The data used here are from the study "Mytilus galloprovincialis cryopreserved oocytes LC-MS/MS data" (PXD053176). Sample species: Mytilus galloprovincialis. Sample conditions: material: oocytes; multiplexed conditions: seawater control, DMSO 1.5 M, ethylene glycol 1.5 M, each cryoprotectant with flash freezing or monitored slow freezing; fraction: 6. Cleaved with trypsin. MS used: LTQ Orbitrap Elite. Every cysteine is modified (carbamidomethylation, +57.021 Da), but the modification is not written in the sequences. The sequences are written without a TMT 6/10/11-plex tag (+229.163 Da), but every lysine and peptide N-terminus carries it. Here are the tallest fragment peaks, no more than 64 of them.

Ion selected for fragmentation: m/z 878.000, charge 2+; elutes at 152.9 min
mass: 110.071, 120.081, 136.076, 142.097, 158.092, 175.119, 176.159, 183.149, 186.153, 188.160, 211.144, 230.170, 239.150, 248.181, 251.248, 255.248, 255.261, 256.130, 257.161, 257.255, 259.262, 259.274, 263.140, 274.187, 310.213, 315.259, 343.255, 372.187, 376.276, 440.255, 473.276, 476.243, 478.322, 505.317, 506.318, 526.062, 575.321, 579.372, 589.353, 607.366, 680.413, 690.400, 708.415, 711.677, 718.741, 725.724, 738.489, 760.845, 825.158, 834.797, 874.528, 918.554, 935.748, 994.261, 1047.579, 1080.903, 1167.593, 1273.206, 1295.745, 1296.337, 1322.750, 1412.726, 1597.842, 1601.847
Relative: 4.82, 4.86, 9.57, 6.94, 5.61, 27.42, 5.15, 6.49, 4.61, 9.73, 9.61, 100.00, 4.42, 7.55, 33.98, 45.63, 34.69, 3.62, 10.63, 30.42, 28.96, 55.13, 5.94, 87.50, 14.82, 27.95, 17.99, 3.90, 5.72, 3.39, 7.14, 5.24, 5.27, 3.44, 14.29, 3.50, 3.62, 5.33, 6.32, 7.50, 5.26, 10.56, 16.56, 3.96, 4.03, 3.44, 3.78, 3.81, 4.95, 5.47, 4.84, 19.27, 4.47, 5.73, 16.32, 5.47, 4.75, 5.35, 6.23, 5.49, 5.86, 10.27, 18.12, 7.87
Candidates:
- LYTTPLVYVSDVR (prob. 0.99)
Molecular formula: C79[13C]4H132N17[15N]O23
Calculated monoisotopic mass: 1753.9817 Da
Share of listed intensity explained: 50%
Backbone bonds with an ion: 9 of 12
Source protein: Glycosyl hydrolases family 2 sugar binding domain-containing protein (MGAL_10B015148, A0A8B6CR21)
Location: 221-233
Taxon: Mytilus galloprovincialis
Order not fixed by the main ion series: P5-L6, V7-Y8, S10-D11
Assigned peaks:
230.17  tag ion
274.19  y2
315.26  a1
175.12  y1
918.55  b6
343.26  b1
708.42  b4
1047.58  y9
310.21  int(PLV)
506.32  b2
257.16  y2-NH3
690.40  b4-H2O
1412.73  y12
136.08  imm. Y
607.37  b3
473.28  int(PLVY)
589.35  b3-H2O
158.09  y1-NH3
579.37  a3
478.32  a2
476.24  y4
372.19  y3-NH3
575.32  y5